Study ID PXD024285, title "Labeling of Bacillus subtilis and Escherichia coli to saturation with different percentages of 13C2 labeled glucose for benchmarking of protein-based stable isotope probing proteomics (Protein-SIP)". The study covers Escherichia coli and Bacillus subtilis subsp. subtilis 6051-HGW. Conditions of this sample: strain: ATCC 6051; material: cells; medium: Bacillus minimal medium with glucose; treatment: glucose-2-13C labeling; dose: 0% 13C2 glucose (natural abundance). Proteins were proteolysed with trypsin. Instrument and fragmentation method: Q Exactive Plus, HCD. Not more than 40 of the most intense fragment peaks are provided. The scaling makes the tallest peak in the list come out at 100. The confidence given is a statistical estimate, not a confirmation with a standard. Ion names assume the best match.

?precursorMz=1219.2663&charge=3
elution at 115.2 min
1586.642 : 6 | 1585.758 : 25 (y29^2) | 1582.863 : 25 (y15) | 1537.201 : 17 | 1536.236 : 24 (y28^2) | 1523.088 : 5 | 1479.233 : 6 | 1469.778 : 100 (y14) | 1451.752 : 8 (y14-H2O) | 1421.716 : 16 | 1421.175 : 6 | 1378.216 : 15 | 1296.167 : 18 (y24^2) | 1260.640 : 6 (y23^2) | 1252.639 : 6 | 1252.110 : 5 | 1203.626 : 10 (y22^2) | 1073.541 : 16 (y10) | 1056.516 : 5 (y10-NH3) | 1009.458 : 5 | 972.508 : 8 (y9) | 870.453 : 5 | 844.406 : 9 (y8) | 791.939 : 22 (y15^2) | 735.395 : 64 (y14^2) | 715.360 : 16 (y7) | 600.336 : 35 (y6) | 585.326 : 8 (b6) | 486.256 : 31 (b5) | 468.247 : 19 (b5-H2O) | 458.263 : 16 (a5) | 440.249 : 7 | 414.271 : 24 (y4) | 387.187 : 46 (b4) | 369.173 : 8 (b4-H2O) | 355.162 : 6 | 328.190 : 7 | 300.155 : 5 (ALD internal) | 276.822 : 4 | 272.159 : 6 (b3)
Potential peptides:
1) SALDVVDDSYANGIYDEFVIPSVITKEN[+0.9840]GEPVAK (highly likely, 90%)
Modifications: deamidation on N28
Monoisotopic mass: 3654.7829 Da
Error: -1.6 ppm
Intensity explained: 83%
Bonds covered: 15 of 33
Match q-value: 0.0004
Organism: Bacillus subtilis
Neutral mass: 3654.777 Da